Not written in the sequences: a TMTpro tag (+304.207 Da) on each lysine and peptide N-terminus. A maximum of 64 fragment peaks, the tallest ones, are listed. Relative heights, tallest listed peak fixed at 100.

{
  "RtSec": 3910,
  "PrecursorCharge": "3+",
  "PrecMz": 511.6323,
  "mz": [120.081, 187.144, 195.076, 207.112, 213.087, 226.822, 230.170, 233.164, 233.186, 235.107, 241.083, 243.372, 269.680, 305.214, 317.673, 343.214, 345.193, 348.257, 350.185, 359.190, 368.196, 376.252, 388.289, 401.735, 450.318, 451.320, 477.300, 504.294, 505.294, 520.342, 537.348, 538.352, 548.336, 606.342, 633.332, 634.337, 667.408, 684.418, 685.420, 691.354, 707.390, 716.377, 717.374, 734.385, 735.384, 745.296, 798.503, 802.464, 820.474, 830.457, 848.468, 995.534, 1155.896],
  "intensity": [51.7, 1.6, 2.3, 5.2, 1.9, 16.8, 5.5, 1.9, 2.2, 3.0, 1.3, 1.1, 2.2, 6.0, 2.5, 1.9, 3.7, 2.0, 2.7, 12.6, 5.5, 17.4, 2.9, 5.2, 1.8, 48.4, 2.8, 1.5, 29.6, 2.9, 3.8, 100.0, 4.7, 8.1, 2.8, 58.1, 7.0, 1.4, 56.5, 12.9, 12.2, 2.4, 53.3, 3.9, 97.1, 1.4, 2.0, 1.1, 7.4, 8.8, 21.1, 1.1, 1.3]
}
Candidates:
- AEETIFSK, high
Modifications: only the fixed ones; Backbone bonds with an ion: 7 of 7; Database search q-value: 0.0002; Observed mass: 1531.875 Da; Stretches of unproven order: none
Matched peaks:
y1 451.320
y2 538.352
y2^2 269.680
y3 685.420
y3^2 343.214
y4 798.503
b1 376.252
b2 505.294
b3 634.337
b4 735.384
b5 848.468
b6 995.534
y2-H2O 520.342
y3-H2O 667.408
b4-H2O 717.374
b5-H2O 830.457
a1 348.257
a2 477.300
a3 606.342
a4 707.390
a5 820.474
internal-FS-CO 207.112
internal-FS 235.107
imm(F) 120.081
intact tag 305.214

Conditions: The peptides come from proteins digested with trypsin. Mass spectrometer used: Orbitrap Fusion Lumos.